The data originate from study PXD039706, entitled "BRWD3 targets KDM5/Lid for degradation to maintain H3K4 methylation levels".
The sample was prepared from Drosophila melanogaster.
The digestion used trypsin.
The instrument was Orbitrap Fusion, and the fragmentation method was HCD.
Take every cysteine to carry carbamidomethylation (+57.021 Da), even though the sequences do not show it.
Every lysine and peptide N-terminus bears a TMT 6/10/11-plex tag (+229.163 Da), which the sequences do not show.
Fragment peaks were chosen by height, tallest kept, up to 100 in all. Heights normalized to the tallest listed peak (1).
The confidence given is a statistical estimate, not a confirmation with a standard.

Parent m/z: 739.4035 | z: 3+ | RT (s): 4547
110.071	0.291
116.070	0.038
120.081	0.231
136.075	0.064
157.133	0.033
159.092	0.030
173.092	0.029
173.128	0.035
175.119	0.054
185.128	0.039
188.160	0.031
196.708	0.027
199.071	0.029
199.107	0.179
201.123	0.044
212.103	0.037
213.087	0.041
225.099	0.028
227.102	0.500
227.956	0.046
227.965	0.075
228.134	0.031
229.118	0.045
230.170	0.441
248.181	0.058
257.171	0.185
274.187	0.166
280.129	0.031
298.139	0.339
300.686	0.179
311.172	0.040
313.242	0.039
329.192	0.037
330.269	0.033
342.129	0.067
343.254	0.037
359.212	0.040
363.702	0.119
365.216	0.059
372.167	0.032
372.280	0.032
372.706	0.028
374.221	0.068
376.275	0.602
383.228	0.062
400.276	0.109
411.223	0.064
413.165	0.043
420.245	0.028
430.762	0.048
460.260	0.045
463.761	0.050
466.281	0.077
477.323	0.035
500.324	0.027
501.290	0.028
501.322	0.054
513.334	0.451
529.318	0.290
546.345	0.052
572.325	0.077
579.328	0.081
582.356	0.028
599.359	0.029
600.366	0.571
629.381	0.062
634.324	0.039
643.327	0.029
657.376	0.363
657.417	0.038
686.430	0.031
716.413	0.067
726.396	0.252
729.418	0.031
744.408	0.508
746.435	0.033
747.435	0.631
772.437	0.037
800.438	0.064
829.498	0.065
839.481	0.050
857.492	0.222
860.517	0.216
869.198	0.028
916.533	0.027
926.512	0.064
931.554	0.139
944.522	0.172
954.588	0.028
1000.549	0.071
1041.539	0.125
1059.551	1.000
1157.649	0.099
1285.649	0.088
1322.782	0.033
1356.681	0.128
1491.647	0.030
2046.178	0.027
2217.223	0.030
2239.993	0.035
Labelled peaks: 376.275 is y1; 513.334 is y2; 257.171 is y2^2; 600.366 is y3; 300.686 is y3^2; 747.435 is y4; 374.221 is y4^2; 860.517 is y5; 430.762 is y5^2; 931.554 is y6; 466.281 is y6^2; 1157.649 is y8; 579.328 is y8^2; 400.276 is b2; 529.318 is b3; 657.376 is b4; 744.408 is b5; 857.492 is b6; 944.522 is b7; 1059.551 is b8; 1285.649 is b10; 1356.681 is b11; 582.356 is y3-18; 729.418 is y4-18; 365.216 is y4-18^2; 726.396 is b5-18; 839.481 is b6-18; 926.512 is b7-18; 1041.539 is b8-18; 372.280 is a2; 501.322 is a3; 629.381 is a4; 716.413 is a5; 829.498 is a6; 916.533 is a7; 157.133 is internal AI-28; 173.128 is internal SL-28; 185.128 is internal AI; 199.107 is internal PE-28; 201.123 is internal SL; 213.087 is internal DP; 225.099 is internal SH; 227.102 is internal PE; 280.129 is internal PEA-18; 298.139 is internal PEA; 342.129 is internal DPE; 372.167 is internal FSH; 411.223 is internal PEAI; 413.165 is internal DPEA; 110.071 is immonium H; 120.081 is immonium F; 230.170 is tag ion
ID: GLEQSLSDPEAIFSHK
Probability correct: 0.99
Modified residues: only the fixed ones
Monoisotopic mass: 2215.1890 Da
Explained intensity: 82%
Precursor neutral mass: 2215.189 Da